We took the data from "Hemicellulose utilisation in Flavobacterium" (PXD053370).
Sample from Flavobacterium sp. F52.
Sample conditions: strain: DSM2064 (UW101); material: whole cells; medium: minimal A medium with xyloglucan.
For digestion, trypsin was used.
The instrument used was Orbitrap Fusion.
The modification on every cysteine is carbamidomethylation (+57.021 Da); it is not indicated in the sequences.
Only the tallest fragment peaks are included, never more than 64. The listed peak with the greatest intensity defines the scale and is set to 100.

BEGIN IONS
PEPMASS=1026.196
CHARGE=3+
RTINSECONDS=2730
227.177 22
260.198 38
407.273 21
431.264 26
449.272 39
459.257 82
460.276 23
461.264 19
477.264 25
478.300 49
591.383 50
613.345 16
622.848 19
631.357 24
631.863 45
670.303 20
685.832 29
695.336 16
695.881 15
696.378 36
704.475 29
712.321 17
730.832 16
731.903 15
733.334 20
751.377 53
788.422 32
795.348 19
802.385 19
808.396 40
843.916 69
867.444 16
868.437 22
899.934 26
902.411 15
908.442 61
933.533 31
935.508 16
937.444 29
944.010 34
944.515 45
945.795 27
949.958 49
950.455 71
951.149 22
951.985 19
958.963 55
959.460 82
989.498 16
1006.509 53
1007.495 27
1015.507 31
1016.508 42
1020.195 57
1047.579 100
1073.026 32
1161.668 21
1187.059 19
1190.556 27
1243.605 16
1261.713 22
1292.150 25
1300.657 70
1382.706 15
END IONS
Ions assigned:
260.20: y2 +IK
478.30: y4 +AF
591.38: y5 +L
704.48: y6 +I
933.53: y8 +ND
1047.58: y9 +N
1261.71: y11 +TI
695.88: y12^2+ +E
788.42: y14^2+ +NA
944.01: y17^2+ +PTI
1300.66: y24^2+
227.18: b2 +LI
477.26: b4 +SY
1190.56: b11
751.38: b14^2+ +PTI
808.40: b15^2+ +N
843.92: b16^2+ +A
908.44: b17^2+ +E
958.96: b18^2+ +T
1015.51: b19^2+ +I
1187.06: b22^2+ +NND
1243.61: b23^2+ +I
622.85: y11-NH3^2+
935.51: y17-NH3^2+
1292.15: y24-NH3^2+
459.26: b4-H2O
613.35: b6-H2O
685.83: b13-H2O^2+
899.93: b17-NH3^2+
949.96: b18-H2O^2+
950.46: b18-NH3^2+
1006.51: b19-H2O^2+
449.27: a4
1020.20: prec-H2O^3+
944.52: y17^2+ isotope
959.46: b18^2+ isotope
Candidate peptides: {"LISYPGFSHGMPTINAETINNDILAFIK": "near certain"}
Molecular formula: C141H218N34O41S
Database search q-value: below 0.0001
Observed mass: 3075.566 Da
Order not fixed by the main ion series: S3-Y4, P5-M11, P12-I14, N21-D22, A25-F26, I27-K28